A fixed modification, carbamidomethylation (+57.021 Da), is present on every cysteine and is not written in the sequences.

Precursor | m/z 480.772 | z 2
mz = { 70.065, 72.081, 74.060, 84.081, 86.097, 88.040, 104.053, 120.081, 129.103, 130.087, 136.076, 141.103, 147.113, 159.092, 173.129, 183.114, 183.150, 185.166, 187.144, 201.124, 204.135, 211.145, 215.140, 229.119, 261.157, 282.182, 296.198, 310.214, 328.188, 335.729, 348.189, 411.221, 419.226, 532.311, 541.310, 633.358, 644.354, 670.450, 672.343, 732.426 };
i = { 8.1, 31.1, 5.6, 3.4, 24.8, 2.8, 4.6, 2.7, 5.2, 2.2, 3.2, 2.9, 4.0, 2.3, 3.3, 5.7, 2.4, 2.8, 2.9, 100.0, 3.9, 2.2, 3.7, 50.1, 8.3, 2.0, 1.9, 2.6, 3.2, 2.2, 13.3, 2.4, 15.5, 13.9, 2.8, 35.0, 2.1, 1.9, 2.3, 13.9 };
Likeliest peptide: DLVTLASGGK (99%)
Mods: none
Molecular formula: C41H73N11O15
Matched intensity: 86%
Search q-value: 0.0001
Residues whose order the peaks leave open: D1-L2
Fragment assignments:
imm(V)	72.081
imm(T)	74.060
imm(K-NH3)	84.081
imm(L/I)	86.097
a1	88.040
y1-H2O	129.103
y1-NH3	130.087
y1	147.113
TL-CO internal	187.144
a2	201.124
y2	204.135
TL internal	215.140
b2	229.119
y3	261.157
b3	328.188
y4	348.189
b4-H2O	411.221
y5	419.226
y6	532.311
y7	633.358
y8	732.426

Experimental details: Recorded for this sample: organism: Arabidopsis thaliana; strain: Columbia; material: submerged culture medium; genotype: wild type; medium: B5 liquid medium with 1% sucrose; extract: Lys-C/trypsin digest. The proteins had been digested by trypsin. Instrument and fragmentation method: Q Exactive, HCD.